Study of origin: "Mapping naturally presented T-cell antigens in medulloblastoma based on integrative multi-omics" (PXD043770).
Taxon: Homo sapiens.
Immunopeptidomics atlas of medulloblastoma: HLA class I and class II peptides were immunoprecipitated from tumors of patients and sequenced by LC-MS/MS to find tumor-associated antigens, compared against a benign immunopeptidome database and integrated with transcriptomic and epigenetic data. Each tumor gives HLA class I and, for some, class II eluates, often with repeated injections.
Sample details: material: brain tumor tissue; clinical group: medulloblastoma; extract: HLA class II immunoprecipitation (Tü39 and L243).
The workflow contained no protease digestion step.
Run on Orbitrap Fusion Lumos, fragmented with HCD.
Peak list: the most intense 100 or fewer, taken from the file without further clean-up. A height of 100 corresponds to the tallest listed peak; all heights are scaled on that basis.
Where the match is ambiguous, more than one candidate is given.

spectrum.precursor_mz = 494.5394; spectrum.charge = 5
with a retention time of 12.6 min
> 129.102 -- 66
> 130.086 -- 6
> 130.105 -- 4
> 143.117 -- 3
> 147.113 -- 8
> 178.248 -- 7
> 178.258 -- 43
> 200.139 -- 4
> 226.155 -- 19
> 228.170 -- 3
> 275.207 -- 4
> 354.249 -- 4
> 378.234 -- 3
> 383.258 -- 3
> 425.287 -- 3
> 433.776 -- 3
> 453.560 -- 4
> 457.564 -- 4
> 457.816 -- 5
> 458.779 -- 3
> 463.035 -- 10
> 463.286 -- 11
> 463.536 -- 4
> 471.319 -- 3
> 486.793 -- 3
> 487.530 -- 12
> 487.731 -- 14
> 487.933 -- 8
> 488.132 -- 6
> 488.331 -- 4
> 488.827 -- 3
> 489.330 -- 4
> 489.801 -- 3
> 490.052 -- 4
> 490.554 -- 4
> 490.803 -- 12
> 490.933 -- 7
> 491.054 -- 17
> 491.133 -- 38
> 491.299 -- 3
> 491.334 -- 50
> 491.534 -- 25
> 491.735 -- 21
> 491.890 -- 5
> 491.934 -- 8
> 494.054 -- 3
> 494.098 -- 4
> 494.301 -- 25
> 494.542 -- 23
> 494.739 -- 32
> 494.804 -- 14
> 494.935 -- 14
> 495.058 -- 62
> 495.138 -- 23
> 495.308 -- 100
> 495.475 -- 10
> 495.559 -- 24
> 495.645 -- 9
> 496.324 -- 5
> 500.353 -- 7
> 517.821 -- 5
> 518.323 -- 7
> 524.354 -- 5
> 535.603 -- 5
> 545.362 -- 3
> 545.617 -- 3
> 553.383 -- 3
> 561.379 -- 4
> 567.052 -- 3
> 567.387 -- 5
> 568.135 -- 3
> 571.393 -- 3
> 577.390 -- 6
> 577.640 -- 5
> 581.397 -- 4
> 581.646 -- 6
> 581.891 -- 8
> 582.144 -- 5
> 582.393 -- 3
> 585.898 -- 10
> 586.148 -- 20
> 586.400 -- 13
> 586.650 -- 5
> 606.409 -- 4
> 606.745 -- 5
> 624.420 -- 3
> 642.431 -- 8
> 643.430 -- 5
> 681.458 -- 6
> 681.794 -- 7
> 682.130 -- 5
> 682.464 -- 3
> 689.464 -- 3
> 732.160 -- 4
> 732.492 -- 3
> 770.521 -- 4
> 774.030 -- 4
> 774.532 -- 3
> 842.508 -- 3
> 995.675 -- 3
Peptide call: KAVKPKAAKPKVVKPKKAAPKKK
Match probability: 99%
Error: +1.5 ppm; Explained intensity: 31%; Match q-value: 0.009; From protein: Histone H1.2 (H1-2, P16403); Position in protein: 191-213; Neutral mass: 2467.661 Da; Residues whose order the peaks leave open: K1-A2, V3-K4, A7-K9, P10-K11, V12-K14, P15-K16
Fragment ions:
y1-H2O 129.102
y1-NH3 130.086
y1-H2O 13C 130.105
y1 147.113
b2 200.139
y2 275.207
b11³⁺ 383.258
parent-H2O⁵⁺ 490.933
parent-NH3⁵⁺ 491.133
parent-NH3⁵⁺ 13C 491.334
parent-NH3⁵⁺ 13C2 491.534
parent-NH3⁵⁺ 13C3 491.735
y4 500.353
b5 524.354
b16³⁺ 567.052
b16³⁺ 13C 567.387
y5 571.393
y17³⁺ 606.409
y17³⁺ 13C 606.745
y6 642.431
y6 13C 643.430
y19³⁺ 681.458
y19³⁺ 13C 681.794
y19³⁺ 13C2 682.130
y19³⁺ 13C3 682.464
b20³⁺ 689.464
b21³⁺ 732.160
b21³⁺ 13C 732.492
y7 770.521
y14²⁺ 774.030
y14²⁺ 13C 774.532
y9 995.675